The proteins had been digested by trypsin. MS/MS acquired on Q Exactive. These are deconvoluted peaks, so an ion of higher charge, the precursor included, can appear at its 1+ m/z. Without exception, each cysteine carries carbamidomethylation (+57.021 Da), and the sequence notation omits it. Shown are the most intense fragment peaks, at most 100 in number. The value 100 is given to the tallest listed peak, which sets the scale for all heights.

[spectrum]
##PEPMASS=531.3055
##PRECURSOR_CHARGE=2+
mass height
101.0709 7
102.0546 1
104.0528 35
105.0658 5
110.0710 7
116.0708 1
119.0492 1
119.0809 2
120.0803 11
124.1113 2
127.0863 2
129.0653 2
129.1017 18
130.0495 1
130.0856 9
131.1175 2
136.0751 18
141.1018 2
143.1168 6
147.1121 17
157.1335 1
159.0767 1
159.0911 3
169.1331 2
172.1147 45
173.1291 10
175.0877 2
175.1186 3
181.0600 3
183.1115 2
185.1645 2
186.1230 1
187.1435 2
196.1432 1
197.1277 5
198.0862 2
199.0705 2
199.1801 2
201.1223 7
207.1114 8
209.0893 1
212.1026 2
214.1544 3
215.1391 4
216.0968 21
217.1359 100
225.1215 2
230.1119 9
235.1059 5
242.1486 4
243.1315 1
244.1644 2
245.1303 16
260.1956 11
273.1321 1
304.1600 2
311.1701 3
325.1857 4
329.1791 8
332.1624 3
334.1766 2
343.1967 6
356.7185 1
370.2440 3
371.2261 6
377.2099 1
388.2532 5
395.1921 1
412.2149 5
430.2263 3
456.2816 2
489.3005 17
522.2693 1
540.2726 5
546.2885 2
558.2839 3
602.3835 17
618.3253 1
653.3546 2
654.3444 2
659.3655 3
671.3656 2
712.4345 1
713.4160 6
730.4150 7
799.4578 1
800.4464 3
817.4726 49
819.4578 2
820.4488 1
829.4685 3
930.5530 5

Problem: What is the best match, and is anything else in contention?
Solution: MLSQLTQIK
Probability correct: 99%

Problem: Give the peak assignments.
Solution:
* 101.0709 = immonium Q
* 104.0528 = immonium M
* 129.1017 = y1-H2O
* 130.0856 = y1-NH3
* 147.1121 = y1
* 173.1291 = int. LS-CO
* 183.1115 = int. LS-H2O
* 187.1435 = int. LT-CO
* 197.1277 = int. LT-H2O
* 198.0862 = int. SQ-H2O
* 201.1223 = int. LS
* 212.1026 = int. TQ-H2O
* 214.1544 = int. QL-CO
* 215.1391 = int. LT
* 216.0968 = int. SQ
* 217.1359 = a2
* 230.1119 = int. TQ
* 242.1486 = int. QL
* 245.1303 = b2
* 260.1956 = y2
* 311.1701 = int. LSQ-H2O
* 325.1857 = int. QLT-H2O
* 329.1791 = int. LSQ
* 332.1624 = b3
* 343.1967 = int. QLT
* 356.7185 = y6-H2O++
* 370.2440 = y3-H2O
* 371.2261 = y3-NH3
* 388.2532 = y3
* 430.2263 = int. SQLT
* 456.2816 = int. LTQI
* 489.3005 = y4
* 602.3835 = y5
* 712.4345 = y6-H2O
* 713.4160 = y6-NH3
* 799.4578 = y7-H2O
* 800.4464 = y7-NH3
* 817.4726 = y7
* 930.5530 = y8

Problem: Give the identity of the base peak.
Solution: The annotation at m/z 217.1359 is a2, which stands for the first 2 residues (ML), charge 1+, minus CO.

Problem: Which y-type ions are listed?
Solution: y1, y2, y3, y4, y5, y7 and y8.